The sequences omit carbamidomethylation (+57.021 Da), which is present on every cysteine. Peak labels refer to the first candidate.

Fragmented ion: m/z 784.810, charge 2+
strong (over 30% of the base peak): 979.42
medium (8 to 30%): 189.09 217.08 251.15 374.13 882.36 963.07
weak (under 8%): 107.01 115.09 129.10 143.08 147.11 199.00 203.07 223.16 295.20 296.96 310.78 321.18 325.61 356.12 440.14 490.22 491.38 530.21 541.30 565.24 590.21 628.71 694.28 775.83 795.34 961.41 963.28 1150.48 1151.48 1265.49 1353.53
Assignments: y1-H2O at 129.10 | y1 at 147.11 | a2 at 189.09 | int SD at 203.07 | b2 at 217.08 | y3 at 321.18 | int SDGN at 374.13 | y9^2 at 490.22 | int PSTED at 530.21 | y5 at 565.24 | b6 at 590.21 | y6 at 694.28 | y7 at 795.34 | y8 at 882.36 | y9-H2O at 961.41 | y9 at 979.42 | y11 at 1150.48 | y11 iso1 at 1151.48 | y12 at 1265.49
Best candidate: SESDGNPSTEDESSK
Confidence in the match: 0.90
Molecular formula: C59H93N17O33
Share of listed intensity explained: 72%
Cleavages seen: 10 of 14
Protein: Homeobox protein SIX4 (SIX4, Q9UIU6)
Protein positions: 288-302
Neutral mass: 1567.605 Da

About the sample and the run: Species sampled: Homo sapiens. Experimental condition: material: cell line; strain: A2780CP70. Protease used: trypsin. Peptides were fragmented with HCD.